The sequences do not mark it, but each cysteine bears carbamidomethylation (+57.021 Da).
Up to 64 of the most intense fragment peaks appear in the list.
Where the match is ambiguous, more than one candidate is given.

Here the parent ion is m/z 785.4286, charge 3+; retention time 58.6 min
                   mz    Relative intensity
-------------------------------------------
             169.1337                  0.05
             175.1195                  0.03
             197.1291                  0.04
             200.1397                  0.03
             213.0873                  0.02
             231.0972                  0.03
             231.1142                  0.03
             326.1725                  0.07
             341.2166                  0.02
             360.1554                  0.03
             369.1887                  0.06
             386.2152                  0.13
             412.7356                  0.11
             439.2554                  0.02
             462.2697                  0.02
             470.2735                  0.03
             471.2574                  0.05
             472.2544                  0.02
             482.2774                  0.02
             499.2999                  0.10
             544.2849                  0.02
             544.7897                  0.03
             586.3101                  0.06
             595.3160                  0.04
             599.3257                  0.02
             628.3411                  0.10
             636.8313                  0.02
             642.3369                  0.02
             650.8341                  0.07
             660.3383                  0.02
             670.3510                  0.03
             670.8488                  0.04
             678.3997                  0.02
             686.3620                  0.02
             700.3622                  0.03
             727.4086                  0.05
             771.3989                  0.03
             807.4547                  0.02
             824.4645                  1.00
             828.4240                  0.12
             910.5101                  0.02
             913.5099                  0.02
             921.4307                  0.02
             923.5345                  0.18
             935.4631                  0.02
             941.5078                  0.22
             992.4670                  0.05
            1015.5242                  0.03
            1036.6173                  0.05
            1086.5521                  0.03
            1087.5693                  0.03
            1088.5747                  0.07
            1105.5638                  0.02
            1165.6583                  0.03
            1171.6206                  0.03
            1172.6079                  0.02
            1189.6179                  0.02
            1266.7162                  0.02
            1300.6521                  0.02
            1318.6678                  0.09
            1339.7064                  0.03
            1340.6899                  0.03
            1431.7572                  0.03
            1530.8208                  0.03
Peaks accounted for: 169.1337: int VP-CO, 175.1195: y1, 197.1291: int VP, 200.1397: b2, 213.0873: int TE-H2O, 231.0972: int TE, 326.1725: int PVE, 369.1887: y4-NH3, 386.2152: y4, 412.7356: y8 2+, 439.2554: int EIVP, 462.2697: y9 2+, 470.2735: b5, 471.2574: b10 2+, 482.2774: y5-NH3, 499.2999: y5, 544.7897: b11 2+, 586.3101: b12-H2O 2+, 595.3160: b12 2+, 628.3411: y6, 650.8341: b13-H2O 2+, 700.3622: b7, 727.4086: y7, 771.3989: b8, 824.4645: y8, 828.4240: b9, 913.5099: a10, 923.5345: y9, 941.5078: b10, 1036.6173: y10, 1088.5747: b11, 1165.6583: y11, 1171.6206: b12-H2O, 1172.6079: b12-NH3, 1189.6179: b12, 1266.7162: y12, 1300.6521: b13-H2O, 1318.6678: b13, 1431.7572: b14, 1530.8208: b15
Possible identities:
1) KAQAATEAGLFTEIVPVEIPGGR | 99%
Chemical formula: C105H172N28O33; Calculated mass: 2353.2642 Da; Mass error: -0.1 ppm; Share of listed intensity explained: 84%; Protein match: Acetyl-CoA acetyltransferase ERG10, cytosolic (ERG10, I1RY81); Residues: 188-210; Protein's organism: Gibberella zeae; Precursor neutral mass: 2353.264 Da; Order not shown by the fragments: K1-A2, Q3-A5, T6-E7, P20-G22

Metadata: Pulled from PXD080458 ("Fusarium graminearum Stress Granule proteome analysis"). Species sampled: Fusarium graminearum. Stress granule-enriched fraction separated by SDS-PAGE; bands excised and trypsin digested; EASY-nLC-1000 with PepMap C18, 90 min gradient; Q Exactive, positive mode, data-dependent top-10 HCD. Conditions of this sample: extract: stress granule-enriched fraction. The proteins were cleaved with trypsin. Measurements were performed with Q Exactive as the instrument.